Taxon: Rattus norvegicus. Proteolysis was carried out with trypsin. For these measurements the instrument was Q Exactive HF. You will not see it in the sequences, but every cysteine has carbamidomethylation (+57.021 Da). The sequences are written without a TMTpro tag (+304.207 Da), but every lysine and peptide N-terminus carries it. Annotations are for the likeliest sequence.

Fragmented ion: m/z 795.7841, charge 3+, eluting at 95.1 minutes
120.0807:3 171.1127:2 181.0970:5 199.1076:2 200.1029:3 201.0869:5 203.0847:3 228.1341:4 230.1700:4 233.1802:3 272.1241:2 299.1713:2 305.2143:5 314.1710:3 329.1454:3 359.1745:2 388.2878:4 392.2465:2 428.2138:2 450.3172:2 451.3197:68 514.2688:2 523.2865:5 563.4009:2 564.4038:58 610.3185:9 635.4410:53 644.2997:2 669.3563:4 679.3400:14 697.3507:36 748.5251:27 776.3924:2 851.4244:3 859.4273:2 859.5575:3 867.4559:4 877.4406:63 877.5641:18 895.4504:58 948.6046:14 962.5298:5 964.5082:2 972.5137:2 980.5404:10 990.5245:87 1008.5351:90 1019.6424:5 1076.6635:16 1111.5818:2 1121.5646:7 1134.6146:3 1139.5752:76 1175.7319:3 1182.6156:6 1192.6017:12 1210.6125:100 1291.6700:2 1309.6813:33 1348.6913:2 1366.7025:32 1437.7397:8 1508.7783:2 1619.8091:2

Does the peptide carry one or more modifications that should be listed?
Nope.

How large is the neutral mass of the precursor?
2384.330 Da, the result of (m/z minus 1.00728) times 3.

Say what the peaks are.
ion	m/z
y1 +K	451.3197
y2 +L	564.4038
y3 +A	635.4410
y4 +L	748.5251
y5 +E	877.5641
y6 +A	948.6046
y7 +A	1019.6424
y8 +G	1076.6635
y9 +V	1175.7319
b1 +S	392.2465
b2 +M	523.2865
b3 +S	610.3185
b4 +S	697.3507
b6 +PT	895.4504
b7 +I	1008.5351
b8 +M	1139.5752
b9 +A	1210.6125
b10 +V	1309.6813
b11 +G	1366.7025
b12 +A	1437.7397
b13 +A	1508.7783
y5-H2O	859.5575
b4-H2O	679.3400
b5-H2O	776.3924
b6-H2O	877.4406
b7-H2O	990.5245
b8-H2O	1121.5646
b9-H2O	1192.6017
b10-H2O	1291.6700
b11-H2O	1348.6913
b14-H2O	1619.8091
a4	669.3563
a6	867.4559
a7	980.5404
a8	1111.5818
a9	1182.6156
internal AV	171.1127
internal PT-H2O	181.0970
internal PT	199.1076
internal GAA	200.1029
internal AE	201.0869
internal MA	203.0847
internal AVG	228.1341
internal SSP	272.1241
internal AVGA	299.1713
internal AEL	314.1710
internal GAAE	329.1454
internal MAVG	359.1745
internal PTIMA	514.2688
intact tag	305.2143

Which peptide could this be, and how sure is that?
SMSSPTIMAVGAAELALK - near certain

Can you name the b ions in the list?
b1, b2, b3, b4, b6, b7, b8, b9, b10, b11, b12 and b13.

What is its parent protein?
3-oxoacyl-[acyl-carrier-protein] synthase, mitochondrial (Oxsm, G3V6R7), residues 111 to 128.

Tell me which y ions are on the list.
y1, y2, y3, y4, y5, y6, y7, y8 and y9.